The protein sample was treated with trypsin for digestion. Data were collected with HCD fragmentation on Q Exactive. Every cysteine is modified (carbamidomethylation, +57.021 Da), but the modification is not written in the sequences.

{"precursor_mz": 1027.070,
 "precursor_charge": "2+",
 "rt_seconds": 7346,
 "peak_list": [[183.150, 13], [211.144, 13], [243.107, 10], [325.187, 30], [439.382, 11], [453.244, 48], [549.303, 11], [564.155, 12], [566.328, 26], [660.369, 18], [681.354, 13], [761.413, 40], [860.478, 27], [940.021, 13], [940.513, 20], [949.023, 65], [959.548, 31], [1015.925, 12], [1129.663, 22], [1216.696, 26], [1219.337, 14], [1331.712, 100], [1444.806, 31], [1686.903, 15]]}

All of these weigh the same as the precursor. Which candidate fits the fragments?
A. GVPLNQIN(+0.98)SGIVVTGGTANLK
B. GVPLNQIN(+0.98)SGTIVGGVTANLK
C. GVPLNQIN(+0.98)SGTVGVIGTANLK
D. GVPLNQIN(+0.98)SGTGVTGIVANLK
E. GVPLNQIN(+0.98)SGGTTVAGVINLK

GVPLNQIN(+0.98)SGIVVTGGTANLK, choice A. For the b and y ions, the match counts are 10 for A, 6 for B, 6 for C, 6 for D and 6 for E.

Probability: 0.99
Marked peaks: 183.15 -> internal PL-28 | 211.14 -> internal PL | 243.11 -> internal NQ | 325.19 -> internal PLN | 453.24 -> internal PLNQ | 566.33 -> internal PLNQI | 660.37 -> y7 | 681.35 -> internal PLNQIN(+0.98) | 761.41 -> y8 | 860.48 -> y9 | 940.02 -> y19-18^2+ | 940.51 -> y19-17^2+ | 949.02 -> y19^2+ | 959.55 -> y10 | 1129.66 -> y12 | 1216.70 -> y13 | 1331.71 -> y14 | 1444.81 -> y15 | 1686.90 -> y17